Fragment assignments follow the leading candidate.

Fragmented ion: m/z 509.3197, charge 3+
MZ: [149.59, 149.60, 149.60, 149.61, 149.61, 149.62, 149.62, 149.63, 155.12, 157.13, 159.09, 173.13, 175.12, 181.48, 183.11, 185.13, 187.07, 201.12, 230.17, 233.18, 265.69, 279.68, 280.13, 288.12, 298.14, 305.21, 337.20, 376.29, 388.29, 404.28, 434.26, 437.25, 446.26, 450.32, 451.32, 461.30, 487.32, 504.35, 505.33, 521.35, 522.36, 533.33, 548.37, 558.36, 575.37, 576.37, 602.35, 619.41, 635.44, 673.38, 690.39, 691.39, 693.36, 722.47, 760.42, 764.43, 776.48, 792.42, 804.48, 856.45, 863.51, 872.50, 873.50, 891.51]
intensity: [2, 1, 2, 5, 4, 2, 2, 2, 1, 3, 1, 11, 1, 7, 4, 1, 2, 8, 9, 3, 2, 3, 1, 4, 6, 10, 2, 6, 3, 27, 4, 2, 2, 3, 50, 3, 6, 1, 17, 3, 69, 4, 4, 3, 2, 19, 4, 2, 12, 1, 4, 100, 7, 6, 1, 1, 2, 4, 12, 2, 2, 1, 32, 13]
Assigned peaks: y1+ (451.32), y2+ (522.36), y3+ (635.44), y4+ (722.47), b1+ (404.28), b2+ (505.33), b3+ (576.37), b4+ (691.39), b5+ (804.48), b6+ (891.51), y2-H2O+ (504.35), b2-H2O+ (487.32), b3-H2O+ (558.36), b4-H2O+ (673.38), b6-H2O+ (873.50), a1+ (376.29), a3+ (548.37), a5+ (776.48), a6+ (863.51), int. LA-CO (157.13), int. IS-CO (173.13), int. IS-H2O (183.11), int. LA (185.13), int. AD (187.07), int. IS (201.12), int. TAD (288.12), tag ion (305.21)
Sequence: (tmtpro)-VTADISLAK(tmtpro)
Conf.: 0.80
Also possible: (tmtpro)-VTADLSLAK(tmtpro) - 0.20
Precursor neutral mass: 1524.937 Da

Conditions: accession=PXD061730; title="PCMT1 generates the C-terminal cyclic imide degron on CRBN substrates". Species in the dataset: Homo sapiens and Mus musculus. Sample details: run type: fraction series; material: hippocampus; tmt channels: wild type and Crbn knockout mice (4 each); fraction: 14. The peptides result from digestion with trypsin. Measured on Orbitrap Eclipse (HCD).